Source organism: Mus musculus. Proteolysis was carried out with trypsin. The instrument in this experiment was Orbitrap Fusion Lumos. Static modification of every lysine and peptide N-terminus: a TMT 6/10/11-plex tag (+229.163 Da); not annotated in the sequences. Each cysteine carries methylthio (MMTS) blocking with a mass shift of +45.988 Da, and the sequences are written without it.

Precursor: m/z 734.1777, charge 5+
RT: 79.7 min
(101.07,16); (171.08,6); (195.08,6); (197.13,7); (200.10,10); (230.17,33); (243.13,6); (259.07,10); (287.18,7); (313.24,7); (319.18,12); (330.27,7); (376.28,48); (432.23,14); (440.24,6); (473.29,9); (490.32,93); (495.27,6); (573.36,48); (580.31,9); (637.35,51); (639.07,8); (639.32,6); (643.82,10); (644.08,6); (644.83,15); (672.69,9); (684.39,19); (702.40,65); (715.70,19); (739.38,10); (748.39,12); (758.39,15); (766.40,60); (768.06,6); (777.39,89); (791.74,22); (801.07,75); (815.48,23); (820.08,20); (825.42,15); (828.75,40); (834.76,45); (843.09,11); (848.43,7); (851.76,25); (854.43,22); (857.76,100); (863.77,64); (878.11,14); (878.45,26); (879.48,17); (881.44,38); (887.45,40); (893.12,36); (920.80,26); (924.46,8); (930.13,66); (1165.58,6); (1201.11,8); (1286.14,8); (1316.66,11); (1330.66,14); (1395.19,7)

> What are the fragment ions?
376.28 = y1 | 490.32 = y2 | 637.35 = y3 | 319.18 = y3++ | 766.40 = y4 | 879.48 = y5 | 440.24 = y5++ | 432.23 = b2 | 580.31 = b8++ | 644.83 = b9++ | 672.69 = b15+++ | 715.70 = b16+++ | 739.38 = b17+++ | 758.39 = b18+++ | 1165.58 = b19++ | 777.39 = b19+++ | 1201.11 = b20++ | 801.07 = b20+++ | 834.76 = b21+++ | 863.77 = b22+++ | 1330.66 = b23++ | 930.13 = b24+++ | 473.29 = y2-NH3 | 573.36 = y3-CH4SO | 287.18 = y3-CH4SO++ | 702.40 = y4-CH4SO | 748.39 = y4-H2O | 815.48 = y5-CH4SO | 495.27 = y6-H2O++ | 1286.14 = b22-H2O++ | 200.10 = internal AQ | 243.13 = internal EL | 101.07 = immonium Q | 230.17 = intact tag

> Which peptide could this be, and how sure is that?
SDLSRELEEISERLEEAGGATSAQIEM(+15.99)NK
Posterior probability: 0.99